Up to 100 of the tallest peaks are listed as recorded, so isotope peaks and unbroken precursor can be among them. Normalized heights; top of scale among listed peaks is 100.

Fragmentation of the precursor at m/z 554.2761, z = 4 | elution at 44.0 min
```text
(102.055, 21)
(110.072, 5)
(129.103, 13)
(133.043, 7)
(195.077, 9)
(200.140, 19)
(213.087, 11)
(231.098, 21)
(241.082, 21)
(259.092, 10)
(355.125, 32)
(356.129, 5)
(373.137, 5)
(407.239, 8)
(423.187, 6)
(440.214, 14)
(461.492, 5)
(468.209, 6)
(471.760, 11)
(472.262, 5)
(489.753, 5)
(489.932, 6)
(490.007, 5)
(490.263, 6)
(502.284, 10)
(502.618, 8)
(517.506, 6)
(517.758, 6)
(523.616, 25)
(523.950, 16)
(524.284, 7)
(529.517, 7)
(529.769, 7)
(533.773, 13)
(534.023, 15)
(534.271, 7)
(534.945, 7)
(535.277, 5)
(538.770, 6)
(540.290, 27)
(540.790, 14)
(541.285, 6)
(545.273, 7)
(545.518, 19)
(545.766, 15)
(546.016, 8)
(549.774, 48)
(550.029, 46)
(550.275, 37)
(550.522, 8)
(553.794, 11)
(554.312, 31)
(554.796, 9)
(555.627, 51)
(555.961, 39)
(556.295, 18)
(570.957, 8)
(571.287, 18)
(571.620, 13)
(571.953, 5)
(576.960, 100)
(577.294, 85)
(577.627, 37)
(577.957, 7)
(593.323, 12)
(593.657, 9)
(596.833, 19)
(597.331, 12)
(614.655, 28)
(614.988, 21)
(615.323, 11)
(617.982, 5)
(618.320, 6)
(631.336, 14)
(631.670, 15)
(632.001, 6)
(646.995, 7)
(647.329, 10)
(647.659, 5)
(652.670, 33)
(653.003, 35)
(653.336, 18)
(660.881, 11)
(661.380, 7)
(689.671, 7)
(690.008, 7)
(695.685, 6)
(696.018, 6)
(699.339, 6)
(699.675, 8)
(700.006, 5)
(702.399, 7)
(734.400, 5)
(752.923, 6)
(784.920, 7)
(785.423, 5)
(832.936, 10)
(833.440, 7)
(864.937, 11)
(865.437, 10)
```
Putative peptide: EENIC[+57.0215]TM[+15.9949]KLHENIARPSR [secure]
Mods: carbamidomethylation on C5 and oxidation on M7; Chemical formula: C90H152N30O31S2; Matched intensity: 59%; Cleavages seen: 11 of 17; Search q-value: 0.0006; Precursor neutral mass: 2213.075 Da; Order not shown by the fragments: N12-R18
Peak annotations: 102.055 -> a1+ | 110.072 -> immonium H | 133.043 -> immonium C(cam) | 231.098 -> a2+ | 241.082 -> b2-H2O+ | 259.092 -> b2+ | 355.125 -> b3-H2O+ | 356.129 -> b3-H2O+ iso1 | 373.137 -> b3+ | 407.239 -> y7++ | 468.209 -> b4-H2O+ | 471.760 -> y8++ | 472.262 -> y8++ iso1 | 489.753 -> y16++++ | 489.932 -> y12+++ | 490.007 -> y16++++ iso1 | 490.263 -> y12+++ iso1 | 523.616 -> y13+++ | 523.950 -> y13+++ iso1 | 524.284 -> y13+++ iso2 | 540.290 -> y9++ | 540.790 -> y9++ iso1 | 549.774 -> precursor-H2O++++ | 550.029 -> precursor-H2O++++ iso1 | 576.960 -> y14+++ | 577.294 -> y14+++ iso1 | 577.627 -> y14+++ iso2 | 577.957 -> y14+++ iso3 | 596.833 -> y10++ | 597.331 -> y10++ iso1 | 614.655 -> y15+++ | 614.988 -> y15+++ iso1 | 615.323 -> y15+++ iso2 | 652.670 -> y16+++ | 653.003 -> y16+++ iso1 | 653.336 -> y16+++ iso2 | 660.881 -> y11++ | 661.380 -> y11++ iso1 | 695.685 -> y17+++ | 696.018 -> y17+++ iso1 | 702.399 -> y12-CH4SO++ | 734.400 -> y12++ | 752.923 -> y13-CH4SO++ | 784.920 -> y13++ | 785.423 -> y13++ iso1 | 832.936 -> y14-CH4SO++ | 833.440 -> y14-CH4SO++ iso1 | 864.937 -> y14++ | 865.437 -> y14++ iso1

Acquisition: Sample conditions: material: tempeh; extract: SDS lysate, S-Trap tryptic peptides. The proteins underwent trypsin digestion. The mass spectrometer used was Orbitrap Exploris 480, with HCD as the fragmentation method.